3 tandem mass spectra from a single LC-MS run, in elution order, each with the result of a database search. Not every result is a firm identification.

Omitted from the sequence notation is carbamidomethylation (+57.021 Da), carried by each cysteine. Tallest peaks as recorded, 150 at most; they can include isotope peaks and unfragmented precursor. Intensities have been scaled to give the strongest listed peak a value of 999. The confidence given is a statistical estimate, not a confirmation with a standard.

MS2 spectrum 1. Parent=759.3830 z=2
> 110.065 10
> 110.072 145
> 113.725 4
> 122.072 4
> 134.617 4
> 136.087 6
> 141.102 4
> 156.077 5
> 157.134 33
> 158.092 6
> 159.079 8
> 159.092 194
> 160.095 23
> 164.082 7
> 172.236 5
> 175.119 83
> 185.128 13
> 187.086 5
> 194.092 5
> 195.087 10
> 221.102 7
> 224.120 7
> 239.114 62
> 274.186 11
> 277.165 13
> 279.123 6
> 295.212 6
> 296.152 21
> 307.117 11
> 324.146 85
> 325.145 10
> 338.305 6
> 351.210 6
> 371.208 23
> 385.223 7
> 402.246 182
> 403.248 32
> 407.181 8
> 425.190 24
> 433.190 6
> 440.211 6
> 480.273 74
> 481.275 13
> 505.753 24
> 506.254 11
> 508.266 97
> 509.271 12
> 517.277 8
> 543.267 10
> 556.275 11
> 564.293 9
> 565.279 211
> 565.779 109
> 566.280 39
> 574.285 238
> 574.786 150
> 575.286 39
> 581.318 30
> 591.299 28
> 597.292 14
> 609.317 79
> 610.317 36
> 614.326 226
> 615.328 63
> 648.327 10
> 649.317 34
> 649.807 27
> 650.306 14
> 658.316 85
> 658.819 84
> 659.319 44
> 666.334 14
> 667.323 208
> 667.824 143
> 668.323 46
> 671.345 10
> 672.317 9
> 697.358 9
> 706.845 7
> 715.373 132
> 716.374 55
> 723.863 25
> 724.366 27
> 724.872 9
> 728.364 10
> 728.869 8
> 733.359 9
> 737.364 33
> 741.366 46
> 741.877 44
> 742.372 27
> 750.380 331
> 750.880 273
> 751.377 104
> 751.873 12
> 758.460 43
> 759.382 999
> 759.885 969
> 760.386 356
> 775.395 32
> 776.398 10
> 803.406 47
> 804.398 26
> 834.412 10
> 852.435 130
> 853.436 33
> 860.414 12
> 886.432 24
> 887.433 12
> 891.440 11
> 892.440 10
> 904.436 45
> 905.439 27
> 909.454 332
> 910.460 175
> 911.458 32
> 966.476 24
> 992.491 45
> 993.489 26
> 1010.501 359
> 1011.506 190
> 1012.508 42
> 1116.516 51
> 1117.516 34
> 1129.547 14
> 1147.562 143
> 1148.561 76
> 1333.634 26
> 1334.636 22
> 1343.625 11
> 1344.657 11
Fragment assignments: 759.382 -> prec^2, 759.885 -> prec^2 isotope, 1010.501 -> y9, 760.386 -> prec^2 2nd isotope, 909.454 -> y8, 750.380 -> prec-18^2, 750.880 -> prec-18^2 isotope, 574.285 -> y10^2, 614.326 -> y5, 565.279 -> y10-18^2, 667.323 -> y11^2, 159.092 -> W immonium, 1011.506 -> y9 isotope, 402.246 -> y3, 910.460 -> y8 isotope, 574.786 -> y10^2 isotope, 110.072 -> H immonium, 667.824 -> y11^2 isotope, 1147.562 -> y10, 715.373 -> y6, 852.435 -> y7, 565.779 -> y10-18^2 isotope, 751.377 -> prec-18^2 2nd isotope, 508.266 -> b4, 324.146 -> int WH, 658.316 -> y11-18^2, 658.819 -> y11-18^2 isotope, 175.119 -> y1, 609.317 -> b5, 1148.561 -> y10 isotope, 480.273 -> a4, 615.328 -> y5 isotope, 239.114 -> int HT, 716.374 -> y6 isotope, 1116.516 -> b10, 803.406 -> b7, 668.323 -> y11^2 2nd isotope, 904.436 -> b8, 992.491 -> y9-18, 659.319 -> y11-18^2 2nd isotope, 1012.508 -> y9 2nd isotope, 566.280 -> y10-18^2 2nd isotope, 575.286 -> y10^2 2nd isotope, 610.317 -> b5 isotope, 1117.516 -> b10 isotope, 157.134 -> a2, 853.436 -> y7 isotope, 775.395 -> a7, 911.458 -> y8 2nd isotope, 403.248 -> y3 isotope, 581.318 -> a5, 591.299 -> b5-18, 724.366 -> y12^2 isotope, 905.439 -> b8 isotope, 993.489 -> y9-18 isotope, 1333.634 -> y11, 723.863 -> y12^2, 886.432 -> b8-18, 425.190 -> int WHT, 505.753 -> y9^2, 160.095 -> W immonium isotope, 371.208 -> b3, 1334.636 -> y11 isotope, 296.152 -> int WH-28, 666.334 -> b6, 597.292 -> y5-17, 1129.547 -> y10-18, 481.275 -> a4 isotope, 185.128 -> b2, 509.271 -> b4 isotope, 751.873 -> prec-18^2 3rd isotope, 887.433 -> b8-18 isotope, 891.440 -> y8-18, 274.186 -> y2, 506.254 -> y9^2 isotope, 776.398 -> a7 isotope, 892.440 -> y8-18 isotope, 834.412 -> y7-18, 195.087 -> int GH, 648.327 -> b6-18, 697.358 -> y6-18, 724.872 -> y12^2 2nd isotope, 517.277 -> y4, 407.181 -> int WHT-18, 385.223 -> y3-17, 221.102 -> int HT-18, 440.211 -> int PDQV, 158.092 -> y1-17
Peptide: ALWHTGHTPDQVR
Conf.: 99%
Theoretical neutral mass: 1516.7535 Da | Precursor error: -1.4 ppm | Bond coverage: 12 of 12 | Observed mass: 1516.751 Da | Stretches of unproven order: none

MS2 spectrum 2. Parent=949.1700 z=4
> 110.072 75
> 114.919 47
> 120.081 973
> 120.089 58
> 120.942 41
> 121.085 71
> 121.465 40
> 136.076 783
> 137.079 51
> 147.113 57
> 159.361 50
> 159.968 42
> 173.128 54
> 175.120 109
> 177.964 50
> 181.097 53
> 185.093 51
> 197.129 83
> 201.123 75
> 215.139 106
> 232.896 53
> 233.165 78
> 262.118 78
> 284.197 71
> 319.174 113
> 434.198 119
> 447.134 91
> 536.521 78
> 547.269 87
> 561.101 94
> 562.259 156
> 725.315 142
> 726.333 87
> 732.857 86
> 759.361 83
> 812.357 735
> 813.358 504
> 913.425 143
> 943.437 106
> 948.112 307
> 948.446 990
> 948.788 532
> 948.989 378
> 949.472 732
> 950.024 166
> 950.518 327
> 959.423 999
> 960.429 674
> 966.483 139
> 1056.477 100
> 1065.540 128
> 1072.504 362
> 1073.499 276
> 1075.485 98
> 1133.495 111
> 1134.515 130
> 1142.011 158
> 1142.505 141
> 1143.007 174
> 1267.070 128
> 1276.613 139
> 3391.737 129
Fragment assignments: 959.423 -> y8, 120.081 -> F immonium, 136.076 -> Y immonium, 812.357 -> y7, 960.429 -> y8 isotope, 813.358 -> y7 isotope, 1072.504 -> y9, 1073.499 -> y9 isotope, 562.259 -> y5, 725.315 -> y6, 1276.613 -> y11, 434.198 -> y4, 319.174 -> y3, 1133.495 -> b21-18^2, 175.120 -> y1, 447.134 -> int TDDD, 110.072 -> H immonium, 201.123 -> int TV, 121.085 -> F immonium isotope, 173.128 -> int TV-28, 137.079 -> Y immonium isotope
Peptide: TAFN(+0.98)GVDFEGTFHVNTVTDDDYAGFLFSYQDSGR
Conf.: 65%
Alternatives: TAFNGVDFEGTFHVN(+0.98)TVTDDDYAGFLFSYQDSGR (15%); TAFNGVDFEGTFHVNTVTDDDYAGFLFSYQDSGR via the M+1 peak (10%)
Observed mass: 3792.651 Da

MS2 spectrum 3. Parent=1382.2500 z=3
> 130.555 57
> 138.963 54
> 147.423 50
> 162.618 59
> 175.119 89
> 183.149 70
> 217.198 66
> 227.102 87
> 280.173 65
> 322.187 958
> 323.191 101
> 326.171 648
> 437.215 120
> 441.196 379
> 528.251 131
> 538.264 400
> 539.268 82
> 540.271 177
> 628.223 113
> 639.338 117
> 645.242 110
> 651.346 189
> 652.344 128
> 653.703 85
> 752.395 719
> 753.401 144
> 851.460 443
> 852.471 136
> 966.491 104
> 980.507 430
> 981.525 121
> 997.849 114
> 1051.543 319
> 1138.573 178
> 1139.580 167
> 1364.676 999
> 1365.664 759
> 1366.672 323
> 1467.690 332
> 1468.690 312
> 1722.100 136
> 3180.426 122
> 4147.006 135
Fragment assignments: 1364.676 -> y12, 322.187 -> y2, 752.395 -> y6, 326.171 -> int DPL, 851.460 -> y7, 980.507 -> y8, 538.264 -> y4, 441.196 -> int DPLD, 1051.543 -> y9, 651.346 -> y5, 1138.573 -> y10, 1139.580 -> y10 isotope, 753.401 -> y6 isotope, 652.344 -> y5 isotope, 437.215 -> y3, 323.191 -> y2 isotope, 175.119 -> y1, 227.102 -> int PE, 539.268 -> y4 isotope
Peptide: SDGN(+0.98)GVGDVCEDDFDNDAVVDPLDVCPESAEVTLTDFR
Conf.: 70%
Alternatives: SDGNGVGDVCEDDFDN(+0.98)DAVVDPLDVCPESAEVTLTDFR (15%)
Positional isomers that this scan does not fully resolve.
Observed mass: 4143.728 Da

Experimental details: The sample originates from Homo sapiens. Precursor fragmentation: HCD.